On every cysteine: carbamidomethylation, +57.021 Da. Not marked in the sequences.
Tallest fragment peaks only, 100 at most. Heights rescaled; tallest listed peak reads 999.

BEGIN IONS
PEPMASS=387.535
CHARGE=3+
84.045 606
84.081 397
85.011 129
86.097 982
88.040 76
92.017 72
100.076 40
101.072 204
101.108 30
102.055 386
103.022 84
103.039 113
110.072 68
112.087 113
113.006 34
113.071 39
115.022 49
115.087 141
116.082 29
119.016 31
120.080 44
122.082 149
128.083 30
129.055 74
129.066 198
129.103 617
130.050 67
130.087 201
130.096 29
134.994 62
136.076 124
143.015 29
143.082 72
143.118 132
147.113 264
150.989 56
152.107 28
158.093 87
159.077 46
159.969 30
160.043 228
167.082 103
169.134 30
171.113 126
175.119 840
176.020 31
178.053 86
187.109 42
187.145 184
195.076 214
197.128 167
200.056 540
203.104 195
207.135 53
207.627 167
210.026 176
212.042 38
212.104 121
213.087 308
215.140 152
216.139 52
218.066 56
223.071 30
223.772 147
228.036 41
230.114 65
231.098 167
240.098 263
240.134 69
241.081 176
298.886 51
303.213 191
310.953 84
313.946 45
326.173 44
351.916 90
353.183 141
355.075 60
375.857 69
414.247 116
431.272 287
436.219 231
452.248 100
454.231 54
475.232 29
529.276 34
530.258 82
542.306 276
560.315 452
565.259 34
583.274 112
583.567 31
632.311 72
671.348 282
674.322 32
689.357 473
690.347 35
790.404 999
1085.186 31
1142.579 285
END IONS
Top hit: QELTEEQKR (99%)
PTMs: none
Formula: C47H81N15O19
Theoretical neutral mass: 1159.5833 Da
Intensity explained: 58%
Bond coverage: 7 of 8
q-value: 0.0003
Species: Saccharomyces cerevisiae
Neutral mass: 1159.583 Da
Peak assignments:
| m/z | ion |
|---|---|
| 84.045 | immonium E-H2O |
| 84.081 | immonium K-NH3 |
| 86.097 | immonium L/I |
| 101.072 | a(1) |
| 101.108 | immonium K |
| 102.055 | immonium E |
| 112.087 | immonium R-NH3 |
| 158.093 | y(1)-NH3 |
| 175.119 | y(1) |
| 187.145 | int LT-CO |
| 197.128 | int LT-H2O |
| 203.104 | int TE-CO |
| 207.627 | y(3)-NH3²⁺ |
| 213.087 | int TE-H2O |
| 215.140 | int LT |
| 216.139 | y(3)²⁺ |
| 230.114 | a(2) |
| 231.098 | int TE |
| 240.098 | b(2)-H2O |
| 241.081 | b(2)-NH3 |
| 303.213 | y(2) |
| 353.183 | b(3)-H2O |
| 414.247 | y(3)-NH3 |
| 431.272 | y(3) |
| 452.248 | y(7)²⁺ |
| 454.231 | b(4)-H2O |
| 542.306 | y(4)-H2O |
| 560.315 | y(4) |
| 583.274 | b(5)-H2O |
| 671.348 | y(5)-H2O |
| 689.357 | y(5) |
| 790.404 | y(6) |

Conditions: The study's record names Chlamydomonas reinhardtii and Saccharomyces cerevisiae. The sample: material: cell lysate; medium: full medium with 2% glucose; extract: GFP-Trap co-immunoprecipitation, on-bead tryptic digest. Peptides were generated by digestion with trypsin. The instrument in this experiment was Q Exactive HF. Peaks come from MaxQuant's processed lists, in which most multiply charged fragments are given as 1+.